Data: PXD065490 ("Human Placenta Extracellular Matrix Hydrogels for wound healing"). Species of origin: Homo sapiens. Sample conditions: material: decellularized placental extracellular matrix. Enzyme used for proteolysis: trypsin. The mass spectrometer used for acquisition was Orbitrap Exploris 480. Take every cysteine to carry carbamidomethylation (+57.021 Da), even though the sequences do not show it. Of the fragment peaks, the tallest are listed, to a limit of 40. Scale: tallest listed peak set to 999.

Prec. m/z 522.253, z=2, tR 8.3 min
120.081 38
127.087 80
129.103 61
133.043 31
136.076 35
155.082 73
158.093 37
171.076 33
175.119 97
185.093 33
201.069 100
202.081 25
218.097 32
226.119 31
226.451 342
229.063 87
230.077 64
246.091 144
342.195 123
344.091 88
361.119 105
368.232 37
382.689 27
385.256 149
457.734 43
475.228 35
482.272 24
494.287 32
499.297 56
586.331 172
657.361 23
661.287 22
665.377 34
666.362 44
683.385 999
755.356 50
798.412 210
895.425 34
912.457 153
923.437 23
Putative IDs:
  MNDPSNPIR (0.99)
PTMs: none; Intensity explained: 72%; Bonds covered: 7 of 8; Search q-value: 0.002; Protein's organism: Homo sapiens; Observed mass: 1042.491 Da; Cleavage: one end was not made by the enzyme; Order not shown by the fragments: P7-I8
Labelled peaks: 683.385 is y6, 798.412 is y7, 586.331 is y5, 912.457 is y8, 385.256 is y3, 246.091 is b2, 342.195 is y6^2, 361.119 is b3, 175.119 is y1, 344.091 is b3-NH3, 229.063 is b2-NH3, 230.077 is int. ND, 499.297 is y4, 666.362 is y6-NH3, 368.232 is y3-NH3, 158.093 is y1-NH3, 665.377 is y6-H2O, 895.425 is y8-NH3, 185.093 is int. PS, 218.097 is a2, 202.081 is int. SN, 482.272 is y4-NH3